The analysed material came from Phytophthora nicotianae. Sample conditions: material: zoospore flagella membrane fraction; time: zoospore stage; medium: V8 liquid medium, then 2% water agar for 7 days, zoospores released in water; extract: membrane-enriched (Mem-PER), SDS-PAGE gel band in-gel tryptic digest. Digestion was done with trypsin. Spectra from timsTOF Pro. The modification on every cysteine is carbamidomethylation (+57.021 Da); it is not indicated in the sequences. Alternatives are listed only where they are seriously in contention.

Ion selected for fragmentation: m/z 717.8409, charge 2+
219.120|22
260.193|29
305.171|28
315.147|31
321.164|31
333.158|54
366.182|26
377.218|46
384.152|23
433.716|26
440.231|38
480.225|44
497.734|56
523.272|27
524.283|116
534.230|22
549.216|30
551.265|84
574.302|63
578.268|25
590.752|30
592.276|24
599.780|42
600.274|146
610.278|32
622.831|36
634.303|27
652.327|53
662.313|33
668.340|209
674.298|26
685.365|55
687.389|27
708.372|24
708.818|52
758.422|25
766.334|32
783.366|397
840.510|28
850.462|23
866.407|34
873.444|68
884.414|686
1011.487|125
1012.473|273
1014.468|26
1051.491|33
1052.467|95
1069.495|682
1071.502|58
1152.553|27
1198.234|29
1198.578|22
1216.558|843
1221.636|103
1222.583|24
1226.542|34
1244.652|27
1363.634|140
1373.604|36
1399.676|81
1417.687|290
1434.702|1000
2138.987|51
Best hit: AFFGQTDGSFTTR
How sure: near certain, 99%
Explained intensity: 59% | Backbone bonds with an ion: 9 of 12 | Precursor neutral mass: 1433.667 Da
Fragment annotation:
333.158  FGQ internal
366.182  b3
377.218  y3
480.225  FFGQ internal
497.734  y9-H2O 2+
523.272  a5
524.283  y4
551.265  b5
599.780  y11-H2O 2+
600.274  y11-NH3 2+
634.303  b6-H2O
668.340  y6
766.334  y7-NH3
783.366  y7
866.407  y8-H2O
884.414  y8
1012.473  y9
1051.491  y10-H2O
1052.467  y10-NH3
1069.495  y10
1216.558  y11
1363.634  y12